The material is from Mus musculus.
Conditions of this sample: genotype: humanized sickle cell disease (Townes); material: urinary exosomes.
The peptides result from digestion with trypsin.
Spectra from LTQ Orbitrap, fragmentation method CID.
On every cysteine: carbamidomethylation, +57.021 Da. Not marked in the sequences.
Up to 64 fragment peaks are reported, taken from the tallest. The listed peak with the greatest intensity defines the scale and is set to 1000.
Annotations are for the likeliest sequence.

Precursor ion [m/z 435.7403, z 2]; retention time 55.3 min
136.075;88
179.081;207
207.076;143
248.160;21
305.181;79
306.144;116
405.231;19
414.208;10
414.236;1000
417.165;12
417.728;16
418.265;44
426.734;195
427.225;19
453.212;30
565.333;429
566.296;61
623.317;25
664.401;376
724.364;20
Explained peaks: imm. Y = 136.075; a1 = 179.081; b1 = 207.076; y2 = 248.160; y3 = 305.181; b2 = 306.144; y4 = 418.265; precursor-18^2 = 426.734; precursor-17^2 = 427.225; b3 = 453.212; y5 = 565.333; b4 = 566.296; b5 = 623.317; y6 = 664.401; b6 = 724.364
Assignment: [+43.0058]-YVFLGTK - 85%
Calculated monoisotopic mass: 869.4647 Da | Precursor error: +1.5 ppm | Intensity explained: 64% | Backbone bonds with an ion: 6 of 6 | Protein's organism: Mus musculus